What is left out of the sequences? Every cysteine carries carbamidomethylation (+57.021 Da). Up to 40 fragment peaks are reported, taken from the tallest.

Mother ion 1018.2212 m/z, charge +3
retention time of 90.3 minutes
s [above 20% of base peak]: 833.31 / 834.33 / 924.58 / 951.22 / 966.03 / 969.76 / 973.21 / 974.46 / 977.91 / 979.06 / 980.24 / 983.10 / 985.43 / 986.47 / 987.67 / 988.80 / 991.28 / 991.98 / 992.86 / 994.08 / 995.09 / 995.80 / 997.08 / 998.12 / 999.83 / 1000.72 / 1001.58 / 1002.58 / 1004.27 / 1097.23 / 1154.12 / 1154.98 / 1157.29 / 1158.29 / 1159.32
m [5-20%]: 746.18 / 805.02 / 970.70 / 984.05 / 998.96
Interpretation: GIDM(+15.99)VTINPAM(+15.99)VIGPLLQPTLNTSAAAIAK [0.60]
Ions assigned: 746.18 -> b7 | 805.02 -> y16²⁺ | 833.31 -> y17²⁺ | 997.08 -> b19²⁺ | 1097.23 -> y22²⁺ | 1154.12 -> y23²⁺

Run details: The proteins had been digested by trypsin. Dissociation method: CID. Fragment m/z values are accurate only to about 0.5.